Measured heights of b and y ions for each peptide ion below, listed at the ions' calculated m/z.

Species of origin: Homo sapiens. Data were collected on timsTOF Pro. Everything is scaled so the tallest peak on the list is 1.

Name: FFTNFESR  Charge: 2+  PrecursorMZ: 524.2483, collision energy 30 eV
	[262.151, 0.312] (y2)
	[391.194, 0.371] (y3)
	[538.262, 0.287] (y4)
	[652.305, 0.684] (y5)
	[753.353, 1.000] (y6)
	[900.421, 0.498] (y7)

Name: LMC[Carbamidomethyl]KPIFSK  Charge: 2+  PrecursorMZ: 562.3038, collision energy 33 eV
	[234.145, 0.881] (y2)
	[381.213, 0.595] (y3)
	[533.257, 1.000] (b4)
	[591.350, 0.532] (y5)
	[630.310, 0.651] (b5)
	[719.445, 0.476] (y6)
	[743.394, 0.405] (b6)
	[879.476, 0.587] (y7)
	[1010.516, 0.675] (y8)

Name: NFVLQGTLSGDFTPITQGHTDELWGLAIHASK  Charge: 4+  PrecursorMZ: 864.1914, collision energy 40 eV
	[361.187, 0.656] (b3)
	[442.241, 0.873] (y4)
	[555.325, 0.554] (y5)
	[602.330, 0.548] (b5)
	[626.362, 0.433] (y6)
	[659.351, 0.299] (b6)
	[739.446, 0.439] (y7)
	[760.399, 0.344] (b7)
	[796.468, 0.318] (y8)
	[873.483, 0.484] (b8)
	[932.471, 0.644] (y17(2+))
	[982.547, 0.357] (y9)
	[989.013, 1.000] (y18(2+))
	[1037.539, 0.745] (y19(2+))
	[1088.063, 0.783] (y20(2+))
	[1115.542, 0.376] (b21(2+))
	[1161.598, 0.357] (y21(2+))
	[1224.674, 0.529] (y11)
	[1291.138, 0.490] (y24(2+))
	[1347.680, 0.057] (y25(2+))
	[1380.679, 0.803] (b13)

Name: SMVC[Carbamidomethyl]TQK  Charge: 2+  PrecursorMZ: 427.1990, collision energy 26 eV
	[275.171, 0.068] (y2)
	[376.219, 0.546] (y3)
	[536.250, 0.820] (y4)
	[635.318, 1.000] (y5)
	[766.359, 0.360] (y6)

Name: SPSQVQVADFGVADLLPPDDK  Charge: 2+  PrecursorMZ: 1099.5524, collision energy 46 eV
	[400.183, 0.747] (b4)
	[571.272, 1.000] (y5)
	[627.310, 0.461] (b6)
	[684.356, 0.494] (y6)
	[726.378, 0.874] (b7)
	[797.415, 0.692] (b8)
	[912.467, 0.555] (y8)
	[1116.532, 0.346] (b11)
	[1215.600, 0.539] (b12)

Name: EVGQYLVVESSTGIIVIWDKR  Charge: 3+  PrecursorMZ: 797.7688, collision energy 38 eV
	[303.214, 0.604] (y2)
	[600.859, 0.707] (y10(2+))
	[604.320, 0.523] (y4)
	[644.375, 0.661] (y11(2+))
	[687.891, 0.259] (y12(2+))
	[801.946, 0.822] (y14(2+))
	[816.473, 0.937] (y6)
	[851.480, 0.558] (y15(2+))
	[908.022, 1.000] (y16(2+))
	[929.557, 0.558] (y7)
	[1082.094, 0.644] (y19(2+))
	[1099.662, 0.264] (y9)
	[1374.774, 0.305] (y12)

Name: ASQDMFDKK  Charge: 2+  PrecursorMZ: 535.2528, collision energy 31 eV
	[275.208, 0.165] (y2)
	[390.235, 0.256] (y3)
	[402.162, 0.331] (b4)
	[533.202, 0.267] (b5)
	[537.303, 0.541] (y4)
	[668.344, 0.592] (y5)
	[783.371, 1.000] (y6)
	[795.298, 0.208] (b7)
	[911.429, 0.198] (y7)
	[923.393, 0.138] (b8)
	[998.461, 0.115] (y8)

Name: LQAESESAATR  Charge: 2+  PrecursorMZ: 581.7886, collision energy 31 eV
	[313.187, 0.817] (b3)
	[529.262, 0.683] (b5)
	[634.315, 0.490] (y6)
	[721.348, 1.000] (y7)
	[816.373, 0.606] (b8)
	[850.390, 0.885] (y8)
	[921.427, 0.654] (y9)
	[1049.486, 0.442] (y10)

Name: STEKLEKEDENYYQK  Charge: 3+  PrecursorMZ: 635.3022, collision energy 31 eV
	[275.171, 0.638] (y2)
	[438.235, 0.804] (y3)
	[559.309, 0.572] (b5)
	[601.298, 0.536] (y4)
	[608.778, 0.688] (y9(2+))
	[652.304, 0.804] (b11(2+))
	[715.341, 0.783] (y5)
	[729.841, 0.783] (y11(2+))
	[733.836, 0.681] (b12(2+))
	[793.888, 1.000] (y12(2+))
	[816.446, 0.080] (b7)
	[844.384, 0.703] (y6)
	[858.410, 0.949] (y13(2+))
	[908.934, 0.906] (y14(2+))
	[945.489, 0.427] (b8)
	[959.411, 0.551] (y7)
	[1088.453, 0.486] (y8)

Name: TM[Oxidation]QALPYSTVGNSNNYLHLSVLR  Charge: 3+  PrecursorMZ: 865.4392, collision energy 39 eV
	[288.203, 0.323] (y2)
	[377.149, 0.411] (b3)
	[387.271, 0.404] (y3)
	[448.186, 0.249] (b4)
	[474.303, 0.446] (y4)
	[561.270, 0.909] (b5)
	[587.388, 0.151] (y5)
	[715.381, 0.375] (y12(2+))
	[724.446, 0.158] (y6)
	[837.531, 0.039] (y7)
	[843.950, 0.291] (y15(2+))
	[887.466, 0.249] (y16(2+))
	[968.997, 0.344] (y17(2+))
	[1017.524, 1.000] (y18(2+))
	[1074.066, 0.347] (y19(2+))
	[1109.584, 0.470] (y20(2+))
	[1114.637, 0.253] (y9)
	[1154.057, 0.263] (b21(2+))
	[1173.614, 0.235] (y21(2+))
	[1228.680, 0.137] (y10)
	[1486.776, 0.116] (y13)

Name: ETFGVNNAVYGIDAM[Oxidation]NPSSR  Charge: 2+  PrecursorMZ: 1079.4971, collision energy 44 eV
	[446.236, 0.402] (y4)
	[560.279, 0.616] (y5)
	[707.314, 0.384] (y6)
	[762.342, 0.759] (b7)
	[778.351, 0.473] (y7)
	[833.379, 0.581] (b8)
	[893.378, 0.562] (y8)
	[932.447, 0.696] (b9)
	[1006.462, 0.714] (y9)
	[1063.484, 0.544] (y10)
	[1095.510, 0.464] (b10)
	[1152.532, 0.428] (b11)
	[1226.547, 1.000] (y11)
	[1325.615, 0.491] (y12)
	[1396.653, 0.518] (y13)

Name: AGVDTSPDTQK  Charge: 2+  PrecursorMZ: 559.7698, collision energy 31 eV
	[228.134, 0.097] (b3)
	[343.161, 0.190] (b4)
	[376.219, 0.337] (y3)
	[444.209, 0.186] (b5)
	[491.246, 0.077] (y4)
	[531.241, 0.076] (b6)
	[588.299, 1.000] (y5)
	[628.294, 0.086] (b7)
	[675.331, 0.489] (y6)
	[776.378, 0.542] (y7)
	[891.405, 0.825] (y8)
	[990.474, 0.105] (y9)
	[1047.495, 0.175] (y10)

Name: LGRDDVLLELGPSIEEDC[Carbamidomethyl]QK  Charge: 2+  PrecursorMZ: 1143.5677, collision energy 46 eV
	[435.202, 0.148] (y3)
	[442.241, 1.000] (b4)
	[550.229, 0.531] (y4)
	[679.272, 0.481] (y5)
	[1011.547, 0.309] (b9)
	[1105.483, 0.062] (y9)
	[1124.631, 0.241] (b10)
	[1162.505, 0.383] (y10)
	[1181.652, 0.309] (b11)